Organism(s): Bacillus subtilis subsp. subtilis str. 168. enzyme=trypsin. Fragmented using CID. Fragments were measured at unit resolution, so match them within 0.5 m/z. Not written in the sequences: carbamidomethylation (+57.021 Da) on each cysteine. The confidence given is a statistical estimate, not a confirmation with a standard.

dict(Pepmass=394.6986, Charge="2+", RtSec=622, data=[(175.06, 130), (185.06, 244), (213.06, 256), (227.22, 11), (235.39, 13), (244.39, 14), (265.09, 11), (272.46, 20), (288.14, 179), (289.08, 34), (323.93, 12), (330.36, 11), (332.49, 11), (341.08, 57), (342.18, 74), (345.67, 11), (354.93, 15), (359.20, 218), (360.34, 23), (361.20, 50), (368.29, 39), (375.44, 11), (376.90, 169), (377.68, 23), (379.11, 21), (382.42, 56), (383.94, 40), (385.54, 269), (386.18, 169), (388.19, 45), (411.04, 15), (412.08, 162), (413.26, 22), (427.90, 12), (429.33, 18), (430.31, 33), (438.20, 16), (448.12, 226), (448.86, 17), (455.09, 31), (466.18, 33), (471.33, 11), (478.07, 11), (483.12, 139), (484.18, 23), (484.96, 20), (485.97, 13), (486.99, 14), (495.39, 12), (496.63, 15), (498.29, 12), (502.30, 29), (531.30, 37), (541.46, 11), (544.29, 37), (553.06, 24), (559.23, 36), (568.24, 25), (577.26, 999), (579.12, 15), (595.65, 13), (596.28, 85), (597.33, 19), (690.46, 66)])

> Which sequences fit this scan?
EDNAAIR
Confidence: 0.99

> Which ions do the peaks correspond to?
175.06: y1+
288.14: y2+
359.20: y3+
544.29: y5+
341.08: b3-H2O+
412.08: b4-H2O+
483.12: b5-H2O+
596.28: b6-H2O+
385.54: precursor-H2O++
360.34: y3+ M+1
597.33: b6-H2O+ M+1